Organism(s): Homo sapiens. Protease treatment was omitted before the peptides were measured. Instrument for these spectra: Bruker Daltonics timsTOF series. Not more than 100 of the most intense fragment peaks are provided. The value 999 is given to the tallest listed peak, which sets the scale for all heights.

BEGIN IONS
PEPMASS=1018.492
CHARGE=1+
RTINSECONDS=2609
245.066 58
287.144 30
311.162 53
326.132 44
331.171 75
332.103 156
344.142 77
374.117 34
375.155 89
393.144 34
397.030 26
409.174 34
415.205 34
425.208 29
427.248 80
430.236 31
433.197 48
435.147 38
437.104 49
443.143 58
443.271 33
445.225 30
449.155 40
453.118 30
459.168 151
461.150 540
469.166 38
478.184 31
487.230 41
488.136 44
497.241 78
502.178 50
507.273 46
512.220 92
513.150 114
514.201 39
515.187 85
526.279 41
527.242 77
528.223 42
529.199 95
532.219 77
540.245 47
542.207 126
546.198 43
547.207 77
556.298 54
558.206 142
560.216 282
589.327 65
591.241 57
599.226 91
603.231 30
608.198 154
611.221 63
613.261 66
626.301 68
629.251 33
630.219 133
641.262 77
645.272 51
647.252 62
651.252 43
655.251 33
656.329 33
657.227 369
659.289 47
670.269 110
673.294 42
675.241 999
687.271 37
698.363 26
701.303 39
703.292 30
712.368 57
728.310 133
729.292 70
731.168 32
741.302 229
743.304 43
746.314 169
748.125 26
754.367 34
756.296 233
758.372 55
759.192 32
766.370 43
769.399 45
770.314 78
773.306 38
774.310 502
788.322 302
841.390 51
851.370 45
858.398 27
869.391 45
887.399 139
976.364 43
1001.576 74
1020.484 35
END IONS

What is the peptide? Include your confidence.
SEDEVDVLL
Probability: 99%

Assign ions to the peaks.
b3 at 332.103 | b4 at 461.150 | b5 at 560.216 | b6 at 675.241 | b7 at 774.310 | b8 at 887.399 | b4-18 at 443.143 | b5-18 at 542.207 | b6-18 at 657.227 | b7-18 at 756.296 | b8-18 at 869.391 | a5 at 532.219 | a6 at 647.252 | a7 at 746.314 | internal DEV-18 at 326.132 | internal DEV at 344.142 | internal EDE at 374.117 | internal VDVL at 427.248 | internal DEVD at 459.168
Likely also present: GEEDPAAAFL [z=1] - y6 at 589.327 | b6 at 599.226 | b7 at 670.269 | b8 at 741.302